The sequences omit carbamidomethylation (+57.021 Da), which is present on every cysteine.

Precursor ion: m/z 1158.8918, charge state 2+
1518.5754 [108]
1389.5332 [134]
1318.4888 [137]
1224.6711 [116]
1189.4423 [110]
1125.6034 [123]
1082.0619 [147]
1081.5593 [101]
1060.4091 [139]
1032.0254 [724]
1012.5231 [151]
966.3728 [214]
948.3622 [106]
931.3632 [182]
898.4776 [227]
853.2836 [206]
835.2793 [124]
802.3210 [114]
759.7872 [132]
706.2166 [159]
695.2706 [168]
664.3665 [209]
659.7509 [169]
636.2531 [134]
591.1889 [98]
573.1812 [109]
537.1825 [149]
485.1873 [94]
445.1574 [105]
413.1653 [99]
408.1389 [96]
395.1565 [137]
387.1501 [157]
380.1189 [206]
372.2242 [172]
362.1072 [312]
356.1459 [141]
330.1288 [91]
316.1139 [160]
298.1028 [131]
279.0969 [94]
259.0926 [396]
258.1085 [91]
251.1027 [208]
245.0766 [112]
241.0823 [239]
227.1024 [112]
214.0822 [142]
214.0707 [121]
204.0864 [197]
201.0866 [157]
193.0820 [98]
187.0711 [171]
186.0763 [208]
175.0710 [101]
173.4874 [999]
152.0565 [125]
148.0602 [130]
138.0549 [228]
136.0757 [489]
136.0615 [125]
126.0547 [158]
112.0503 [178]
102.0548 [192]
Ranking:
1) DSGSDEDFLM(ox)EDDDDSDYGSS (prob. 90%)
PTMs: oxidation on M10 | Calculated mass: 2315.7656 Da | Mass error: +1.5 ppm | Intensity explained: 19% | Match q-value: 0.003 | Measured neutral mass: 2315.769 Da
Peak annotations:
102.0548 → immonium E
136.0757 → immonium Y
175.0710 → a2
193.0820 → y2
395.1565 → y4-H2O
413.1653 → y4
573.1812 → b6-H2O
591.1889 → b6
706.2166 → b7
835.2793 → b8-H2O
853.2836 → b8
948.3622 → b9-H2O
966.3728 → b9

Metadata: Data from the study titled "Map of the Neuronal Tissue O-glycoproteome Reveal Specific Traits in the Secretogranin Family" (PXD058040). The sample originates from Homo sapiens. Sample conditions: strain: SH-SY5Y; material: conditioned culture medium (secretome); genotype: wild type; medium: serum-free RPMI. Proteolysis: trypsin. Data were collected with HCD fragmentation on Orbitrap Fusion.